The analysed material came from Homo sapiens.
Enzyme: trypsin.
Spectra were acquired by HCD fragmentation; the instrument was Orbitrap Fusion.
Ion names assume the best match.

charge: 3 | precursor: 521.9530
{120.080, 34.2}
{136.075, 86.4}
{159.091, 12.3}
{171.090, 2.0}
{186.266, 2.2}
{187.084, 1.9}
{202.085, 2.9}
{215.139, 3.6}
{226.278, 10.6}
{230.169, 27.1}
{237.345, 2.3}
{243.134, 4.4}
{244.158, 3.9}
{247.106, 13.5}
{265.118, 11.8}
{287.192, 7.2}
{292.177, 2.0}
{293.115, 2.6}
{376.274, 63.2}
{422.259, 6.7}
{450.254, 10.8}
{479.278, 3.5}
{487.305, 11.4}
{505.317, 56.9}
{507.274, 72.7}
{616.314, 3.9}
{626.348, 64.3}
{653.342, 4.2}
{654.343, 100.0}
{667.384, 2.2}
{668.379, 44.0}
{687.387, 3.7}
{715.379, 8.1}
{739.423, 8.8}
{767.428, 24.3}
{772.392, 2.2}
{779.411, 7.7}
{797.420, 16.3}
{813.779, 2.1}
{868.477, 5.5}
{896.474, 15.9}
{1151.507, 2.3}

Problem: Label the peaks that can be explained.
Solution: 376.274 -> y1+ +K(+229.16), 505.317 -> y2+ +E, 668.379 -> y3+ +Y, 797.420 -> y4+ +E, 287.192 -> b1+ +(+229.16)-G, 450.254 -> b2+ +Y, 507.274 -> b3+ +G, 654.343 -> b4+ +F, 767.428 -> b5+ +I, 896.474 -> b6+ +E, 487.305 -> y2-H2O+, 244.158 -> y2-H2O++, 779.411 -> y4-H2O+, 422.259 -> a2+, 479.278 -> a3+, 626.348 -> a4+, 868.477 -> a6+, 215.139 -> int. IE-CO, 243.134 -> int. IE, 120.080 -> imm F, 136.075 -> imm Y, 230.169 -> cleaved tag

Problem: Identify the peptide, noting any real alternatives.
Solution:
  (+229.16)-GYGFIEYEK(+229.16) | almost certain